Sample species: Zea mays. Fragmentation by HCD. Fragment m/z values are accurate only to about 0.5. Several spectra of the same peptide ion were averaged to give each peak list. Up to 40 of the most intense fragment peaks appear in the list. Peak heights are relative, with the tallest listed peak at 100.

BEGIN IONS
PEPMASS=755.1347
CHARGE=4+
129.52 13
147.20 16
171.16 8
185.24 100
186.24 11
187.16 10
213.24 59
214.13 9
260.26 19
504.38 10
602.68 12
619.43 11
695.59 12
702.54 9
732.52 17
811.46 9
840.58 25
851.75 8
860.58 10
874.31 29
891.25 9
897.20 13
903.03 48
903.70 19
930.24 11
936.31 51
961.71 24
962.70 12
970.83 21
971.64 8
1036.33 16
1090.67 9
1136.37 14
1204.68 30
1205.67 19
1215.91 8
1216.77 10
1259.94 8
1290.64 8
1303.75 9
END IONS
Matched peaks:
y1: 147.20
y2: 260.26
y4: 504.38
y5: 619.43
y6: 732.52
y7: 860.58
y9: 1090.67
y10: 1204.68
y11: 1303.75
y15^2: 851.75
y17^2: 970.83
y18^2: 1036.33
y20^2: 1136.37
y21^3: 811.46
y22^2: 1259.94
y24^3: 903.03
b2: 213.24
a2: 185.24
y8 or y17-18^2: 961.71
y10+i: 1205.67
Proposed peptides:
1. LVVSTSC[Carbamidomethyl]SLMHTAVDLVNETKLDDEIK (0.99)
Cleavages seen: 17 of 26